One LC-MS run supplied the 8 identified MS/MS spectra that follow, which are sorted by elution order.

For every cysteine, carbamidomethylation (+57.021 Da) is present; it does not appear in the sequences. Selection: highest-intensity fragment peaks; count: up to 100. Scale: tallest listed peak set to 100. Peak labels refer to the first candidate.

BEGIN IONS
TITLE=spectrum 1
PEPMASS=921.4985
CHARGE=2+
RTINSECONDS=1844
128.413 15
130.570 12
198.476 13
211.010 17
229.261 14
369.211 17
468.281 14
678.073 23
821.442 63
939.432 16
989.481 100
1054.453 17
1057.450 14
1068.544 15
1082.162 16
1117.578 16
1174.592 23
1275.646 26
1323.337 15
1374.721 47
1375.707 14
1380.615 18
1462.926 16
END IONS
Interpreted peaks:
* 989.481 = y10+
* 1117.578 = y11+
* 1174.592 = y12+
* 1275.646 = y13+
* 1374.721 = y14+
* 821.442 = y17++
* 369.211 = b4+
* 468.281 = b5+
Rank 1: ISPAVVTGKPVTMGGSQGR
Match probability: 90%
Next best: none found
Bonds covered: 7 of 18; Neutral mass: 1840.982 Da

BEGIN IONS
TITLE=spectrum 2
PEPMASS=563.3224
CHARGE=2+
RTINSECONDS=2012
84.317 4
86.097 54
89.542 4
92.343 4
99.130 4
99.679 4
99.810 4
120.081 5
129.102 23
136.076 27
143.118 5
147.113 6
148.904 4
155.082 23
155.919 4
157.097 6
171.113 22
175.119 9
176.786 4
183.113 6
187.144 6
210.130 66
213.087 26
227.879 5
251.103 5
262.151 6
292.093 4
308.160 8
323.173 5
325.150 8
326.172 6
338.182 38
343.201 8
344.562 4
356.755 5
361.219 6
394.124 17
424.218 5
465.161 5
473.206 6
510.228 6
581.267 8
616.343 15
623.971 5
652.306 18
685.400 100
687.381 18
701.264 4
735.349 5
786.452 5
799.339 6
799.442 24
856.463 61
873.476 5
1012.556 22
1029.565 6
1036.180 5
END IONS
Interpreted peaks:
* 175.119 = y1+
* 262.151 = y2+
* 361.219 = y3+
* 685.400 = y6+
* 343.201 = y6++
* 799.442 = y7+
* 856.463 = y8+
* 1012.556 = y10+
* 171.113 = b2+
* 424.218 = b5-NH3+
* 143.118 = a2+
* 129.102 = int(GV-CO)
* 157.097 = int(GV)
* 86.097 = imm. L/I
Rank 1: LGVGNPNLVSR
Match probability: 99%
Next best: none found
Bonds covered: 8 of 10; Neutral mass: 1124.630 Da

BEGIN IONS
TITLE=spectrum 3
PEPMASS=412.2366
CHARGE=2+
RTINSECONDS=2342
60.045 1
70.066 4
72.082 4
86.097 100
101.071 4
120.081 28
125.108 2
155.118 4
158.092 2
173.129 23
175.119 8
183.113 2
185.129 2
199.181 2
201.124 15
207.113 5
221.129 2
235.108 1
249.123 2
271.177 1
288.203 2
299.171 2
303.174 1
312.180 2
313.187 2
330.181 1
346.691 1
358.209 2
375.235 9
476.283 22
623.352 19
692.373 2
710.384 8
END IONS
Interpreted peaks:
* 175.119 = y1+
* 288.203 = y2+
* 375.235 = y3+
* 476.283 = y4+
* 623.352 = y5+
* 312.180 = y5++
* 710.384 = y6+
* 201.124 = b2+
* 158.092 = y1-NH3+
* 271.177 = y2-NH3+
* 358.209 = y3-NH3+
* 303.174 = y5-H2O++
* 692.373 = y6-H2O+
* 346.691 = y6-H2O++
* 183.113 = b2-H2O+
* 330.181 = b3-H2O+
* 173.129 = a2+
* 207.113 = int(SF-CO)
* 221.129 = int(FT-CO)
* 235.108 = int(SF)
* 249.123 = int(FT)
* 60.045 = imm. S
* 86.097 = imm. L/I
* 120.081 = imm. F
Rank 1: LSFTSLR
Match probability: 99%
Next best: none found
Bonds covered: 6 of 6; Neutral mass: 822.459 Da

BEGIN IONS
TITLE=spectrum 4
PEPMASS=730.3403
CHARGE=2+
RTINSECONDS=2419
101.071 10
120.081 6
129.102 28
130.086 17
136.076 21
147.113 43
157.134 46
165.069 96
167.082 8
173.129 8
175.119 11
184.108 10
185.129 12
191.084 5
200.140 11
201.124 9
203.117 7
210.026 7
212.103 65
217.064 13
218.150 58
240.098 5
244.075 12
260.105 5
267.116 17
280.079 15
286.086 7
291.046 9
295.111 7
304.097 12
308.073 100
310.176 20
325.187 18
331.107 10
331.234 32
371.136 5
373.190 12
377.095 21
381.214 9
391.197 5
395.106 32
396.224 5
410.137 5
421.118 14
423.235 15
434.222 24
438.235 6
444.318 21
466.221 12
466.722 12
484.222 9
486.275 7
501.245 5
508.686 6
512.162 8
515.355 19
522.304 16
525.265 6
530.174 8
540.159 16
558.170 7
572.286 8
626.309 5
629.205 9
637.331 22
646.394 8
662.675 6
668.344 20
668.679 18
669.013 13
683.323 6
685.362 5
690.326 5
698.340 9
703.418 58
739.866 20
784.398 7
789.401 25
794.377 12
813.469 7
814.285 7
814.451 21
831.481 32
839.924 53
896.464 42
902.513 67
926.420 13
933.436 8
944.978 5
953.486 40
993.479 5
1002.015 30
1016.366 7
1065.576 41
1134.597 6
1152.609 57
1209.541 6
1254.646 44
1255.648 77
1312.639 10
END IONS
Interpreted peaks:
* 147.113 = y1+
* 218.150 = y2+
* 331.234 = y3+
* 444.318 = y4+
* 515.355 = y5+
* 646.394 = y6+
* 703.418 = y7+
* 831.481 = y8+
* 902.513 = y9+
* 1065.576 = y10+
* 1152.609 = y11+
* 1312.639 = y12+
* 308.073 = b2+
* 395.106 = b3+
* 558.170 = b4+
* 629.205 = b5+
* 814.285 = b7+
* 1016.366 = b9+
* 129.102 = y1-H2O+
* 130.086 = y1-NH3+
* 200.140 = y2-H2O+
* 201.124 = y2-NH3+
* 814.451 = y8-NH3+
* 1134.597 = y11-H2O+
* 244.075 = b2-CH4SO+
* 331.107 = b3-CH4SO+
* 377.095 = b3-H2O+
* 540.159 = b4-H2O+
* 280.079 = a2+
* 530.174 = a4+
* 698.340 = parent-CH4SO++
* 260.105 = int(GMA)
* 373.190 = int(GMAL)
* 101.071 = imm. Q
* 136.076 = imm. Y
Rank 1: M(ox)CSYAQGMALIAK
Match probability: 99%
Next best: none found
Bonds covered: 12 of 12; Neutral mass: 1458.666 Da
Probably co-isolated: AIPNLTVIRPADGNETSGAYK/3 at m/z 729.72, with b2+ 185.129, y2+ 310.176, y3+ 381.214, b4+ 396.224, y4+ 438.235, y5+ 525.265, y9+ 926.420, y12+ 1209.541

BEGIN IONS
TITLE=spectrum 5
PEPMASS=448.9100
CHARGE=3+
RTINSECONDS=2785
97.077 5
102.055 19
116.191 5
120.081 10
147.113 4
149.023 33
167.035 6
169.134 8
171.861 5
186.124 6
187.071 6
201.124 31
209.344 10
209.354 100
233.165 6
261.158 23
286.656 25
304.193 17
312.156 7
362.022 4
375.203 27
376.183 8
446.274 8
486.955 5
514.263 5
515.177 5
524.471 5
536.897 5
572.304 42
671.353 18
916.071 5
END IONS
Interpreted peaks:
* 147.113 = y1+
* 376.183 = y3+
* 572.304 = y5+
* 286.656 = y5++
* 261.158 = b2+
* 375.203 = b3+
* 233.165 = a2+
* 312.156 = int(PVD)
* 102.055 = imm. E
* 120.081 = imm. F
Rank 1: IFNVLGEPVDNK
Match probability: 90%
Next best: none found
Bonds covered: 5 of 11; Neutral mass: 1343.708 Da

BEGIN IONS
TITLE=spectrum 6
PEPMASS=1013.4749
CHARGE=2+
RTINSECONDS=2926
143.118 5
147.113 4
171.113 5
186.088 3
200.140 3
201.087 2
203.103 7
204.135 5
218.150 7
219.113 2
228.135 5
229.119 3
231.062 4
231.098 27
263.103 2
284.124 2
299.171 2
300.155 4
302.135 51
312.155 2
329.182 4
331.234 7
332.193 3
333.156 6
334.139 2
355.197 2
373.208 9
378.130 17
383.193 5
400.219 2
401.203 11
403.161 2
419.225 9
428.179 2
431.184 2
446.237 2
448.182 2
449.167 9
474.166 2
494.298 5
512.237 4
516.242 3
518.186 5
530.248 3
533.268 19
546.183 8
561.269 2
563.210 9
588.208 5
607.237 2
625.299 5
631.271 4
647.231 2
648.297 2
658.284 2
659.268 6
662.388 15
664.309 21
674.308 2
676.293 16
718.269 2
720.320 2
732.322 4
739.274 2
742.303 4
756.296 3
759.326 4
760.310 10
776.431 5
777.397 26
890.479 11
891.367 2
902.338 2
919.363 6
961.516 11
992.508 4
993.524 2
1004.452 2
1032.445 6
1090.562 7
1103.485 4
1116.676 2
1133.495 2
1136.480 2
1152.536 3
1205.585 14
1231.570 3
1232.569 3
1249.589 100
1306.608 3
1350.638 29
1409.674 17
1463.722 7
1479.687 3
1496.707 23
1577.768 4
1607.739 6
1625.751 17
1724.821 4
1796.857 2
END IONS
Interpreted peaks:
* 147.113 = y1+
* 204.135 = y2+
* 332.193 = y3+
* 419.225 = y4+
* 533.268 = y5+
* 664.309 = y6+
* 777.397 = y7+
* 890.479 = y8+
* 961.516 = y9+
* 1090.562 = y10+
* 1205.585 = y11+
* 1409.674 = y13+
* 1496.707 = y14+
* 1625.751 = y15+
* 1724.821 = y16+
* 231.098 = b2+
* 302.135 = b3+
* 401.203 = b4+
* 530.248 = b5+
* 1136.480 = b11+
* 1607.739 = b15+
* 516.242 = y5-NH3+
* 1479.687 = y14-NH3+
* 284.124 = b3-H2O+
* 383.193 = b4-H2O+
* 512.237 = b5-H2O+
* 203.103 = a2+
* 373.208 = a4+
* 143.118 = int(AV-CO)
* 171.113 = int(AV)
* 186.088 = int(QG)
* 201.087 = int(EA)
* 229.119 = int(VE)
* 263.103 = int(FD)
* 300.155 = int(EAV)
* 449.167 = int(GFDE)
Rank 1: TEAVESGFDEAILMNSQGK
Match probability: 99%
Next best: none found
Bonds covered: 16 of 18; Neutral mass: 2024.935 Da

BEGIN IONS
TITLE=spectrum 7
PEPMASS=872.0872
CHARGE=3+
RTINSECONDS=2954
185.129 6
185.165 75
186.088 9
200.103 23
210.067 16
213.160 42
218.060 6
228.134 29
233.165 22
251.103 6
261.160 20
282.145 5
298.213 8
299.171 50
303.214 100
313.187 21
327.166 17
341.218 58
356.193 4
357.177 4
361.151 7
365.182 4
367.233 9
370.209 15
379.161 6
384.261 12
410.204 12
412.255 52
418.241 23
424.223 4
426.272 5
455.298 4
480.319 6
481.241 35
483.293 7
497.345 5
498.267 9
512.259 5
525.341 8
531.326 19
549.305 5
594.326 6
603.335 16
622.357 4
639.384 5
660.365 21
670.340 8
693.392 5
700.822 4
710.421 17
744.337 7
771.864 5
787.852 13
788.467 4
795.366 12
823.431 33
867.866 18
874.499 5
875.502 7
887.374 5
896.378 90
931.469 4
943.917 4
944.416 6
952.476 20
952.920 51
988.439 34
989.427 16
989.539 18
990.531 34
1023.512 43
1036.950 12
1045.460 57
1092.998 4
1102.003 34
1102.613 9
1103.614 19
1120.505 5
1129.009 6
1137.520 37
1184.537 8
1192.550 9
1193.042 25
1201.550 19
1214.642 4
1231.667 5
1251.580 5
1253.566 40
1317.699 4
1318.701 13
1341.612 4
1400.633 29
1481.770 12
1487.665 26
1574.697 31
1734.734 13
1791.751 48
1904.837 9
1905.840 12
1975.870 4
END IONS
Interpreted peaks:
* 303.214 = y2+
* 418.241 = y3+
* 531.326 = y4+
* 660.365 = y5+
* 823.431 = y6+
* 952.476 = y7+
* 1023.512 = y8+
* 512.259 = y8++
* 1253.566 = y10+
* 1400.633 = y11+
* 700.822 = y11++
* 1487.665 = y12+
* 744.337 = y12++
* 1574.697 = y13+
* 787.852 = y13++
* 1734.734 = y14+
* 867.866 = y14++
* 1791.751 = y15+
* 896.378 = y15++
* 1904.837 = y16+
* 952.920 = y16++
* 1975.870 = y17+
* 988.439 = y17++
* 1045.460 = y18++
* 1102.003 = y19++
* 1137.520 = y20++
* 1201.550 = y21++
* 213.160 = b2+
* 341.218 = b3+
* 412.255 = b4+
* 525.341 = b5+
* 639.384 = b6+
* 710.421 = b7+
* 887.374 = y15-H2O++
* 943.917 = y16-H2O++
* 944.416 = y16-NH3++
* 1036.950 = y18-NH3++
* 1092.998 = y19-H2O++
* 1129.009 = y20-NH3++
* 1192.550 = y21-H2O++
* 1193.042 = y21-NH3++
* 622.357 = b6-NH3+
* 693.392 = b7-NH3+
* 185.165 = a2+
* 384.261 = a4+
* 497.345 = a5+
* 185.129 = int(AL)
* 186.088 = int(NA)
* 200.103 = int(QA)
* 218.060 = int(GC)
* 228.134 = int(VQ)
* 299.171 = int(VQA)
* 313.187 = int(QAL)
* 356.193 = int(NALG)
* 370.209 = int(ALNA)
* 1905.840 = y16+ isotope
Rank 1: IVQALNALGCSSFDDAEYEIDKR
Match probability: 99%
Next best: none found
Bonds covered: 19 of 22; Neutral mass: 2613.240 Da

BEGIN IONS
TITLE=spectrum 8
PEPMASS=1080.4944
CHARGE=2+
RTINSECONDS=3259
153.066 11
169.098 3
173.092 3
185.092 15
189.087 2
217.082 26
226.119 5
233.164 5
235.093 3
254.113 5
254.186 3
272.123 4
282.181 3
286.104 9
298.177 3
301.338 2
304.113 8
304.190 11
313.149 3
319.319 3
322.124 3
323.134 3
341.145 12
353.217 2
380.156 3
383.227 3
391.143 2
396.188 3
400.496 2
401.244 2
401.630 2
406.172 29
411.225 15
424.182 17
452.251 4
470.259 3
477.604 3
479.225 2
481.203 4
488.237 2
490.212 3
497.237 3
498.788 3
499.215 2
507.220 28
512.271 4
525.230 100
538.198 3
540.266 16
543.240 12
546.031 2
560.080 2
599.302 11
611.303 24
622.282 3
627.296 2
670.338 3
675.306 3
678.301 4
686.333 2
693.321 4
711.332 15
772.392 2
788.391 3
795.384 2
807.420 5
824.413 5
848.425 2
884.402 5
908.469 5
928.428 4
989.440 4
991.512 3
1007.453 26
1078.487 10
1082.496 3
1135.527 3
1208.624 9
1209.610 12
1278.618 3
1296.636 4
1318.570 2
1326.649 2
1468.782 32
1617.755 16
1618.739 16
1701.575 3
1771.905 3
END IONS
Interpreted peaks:
* 235.093 = y2+
* 322.124 = y3+
* 538.198 = y5+
* 1007.453 = y10+
* 1078.487 = y11+
* 1617.755 = y16+
* 254.113 = b3+
* 341.145 = b4+
* 543.240 = b6+
* 711.332 = b8+
* 824.413 = b9+
* 1082.496 = b11+
* 217.082 = y2-H2O+
* 304.113 = y3-H2O+
* 391.143 = y4-H2O+
* 989.440 = y10-H2O+
* 1318.570 = y13-H2O+
* 323.134 = b4-H2O+
* 424.182 = b5-H2O+
* 525.230 = b6-H2O+
* 622.282 = b7-H2O+
* 693.321 = b8-H2O+
* 1135.527 = b12-H2O+
* 226.119 = a3+
* 313.149 = a4+
* 169.098 = int(PA)
* 173.092 = int(TA)
* 189.087 = int(ST)
* 282.181 = int(PAI)
* 298.177 = int(PVT)
* 383.227 = int(TPAI)
* 411.225 = int(PAIE)
* 470.259 = int(PVTTA)
* 540.266 = int(PAIEE)
* 599.302 = int(PVTTAE)
* 611.303 = int(PAIEEA)
Rank 1: (pyro)-QAASTTPAIEEAPVTTAESSES
Match probability: 90%
Next best: none found
Bonds covered: 10 of 21; Neutral mass: 2158.974 Da

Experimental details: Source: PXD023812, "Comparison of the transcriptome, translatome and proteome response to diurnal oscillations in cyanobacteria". Material from Synechocystis sp. PCC 6803 substr. GT-I was analysed. Recorded for this sample: strain: PCC 6803 substrain GT-I; material: cells; medium: BG-11; setting: turbidostat photobioreactor, artificial day-night light regime, 7% CO2. Digestion was done with trypsin. Spectra from Q Exactive HF, fragmentation method HCD.